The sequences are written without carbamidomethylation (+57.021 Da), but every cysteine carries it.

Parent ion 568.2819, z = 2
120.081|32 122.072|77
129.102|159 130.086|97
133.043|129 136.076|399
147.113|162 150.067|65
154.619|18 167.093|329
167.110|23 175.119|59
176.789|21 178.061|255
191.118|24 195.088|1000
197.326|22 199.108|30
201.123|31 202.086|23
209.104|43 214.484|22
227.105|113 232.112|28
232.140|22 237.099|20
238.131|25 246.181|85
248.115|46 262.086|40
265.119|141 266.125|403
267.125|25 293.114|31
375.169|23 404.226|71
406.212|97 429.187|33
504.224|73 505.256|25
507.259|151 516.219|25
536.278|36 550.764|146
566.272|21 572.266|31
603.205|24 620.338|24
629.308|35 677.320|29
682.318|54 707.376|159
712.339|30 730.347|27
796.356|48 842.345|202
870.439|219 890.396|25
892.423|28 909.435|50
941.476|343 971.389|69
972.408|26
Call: GHAYSITCVK, probability 0.99
Modifications: only the fixed ones | Chemical formula: C49H78N14O15S | Monoisotopic mass: 1134.5492 Da | Precursor error: +0.1 ppm | Intensity explained: 67% | Cleavages seen: 8 of 9 | Observed mass: 1134.549 Da
Assigned peaks:
y1-H2O	129.10
y1-NH3	130.09
imm C(cam)	133.04
imm Y	136.08
y1	147.11
a2	167.09
b2	195.09
internal SI	201.12
internal HA	209.10
a3	238.13
y2	246.18
b3-H2O	248.12
internal TC	262.09
b3	266.13
internal ITC	375.17
y3	406.21
b4	429.19
y4	507.26
b5	516.22
y5	620.34
b6	629.31
y6	707.38
b7-H2O	712.34
b7	730.35
y7	870.44
y8	941.48

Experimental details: Digestion was done with trypsin. Analysis was carried out on Q Exactive HF.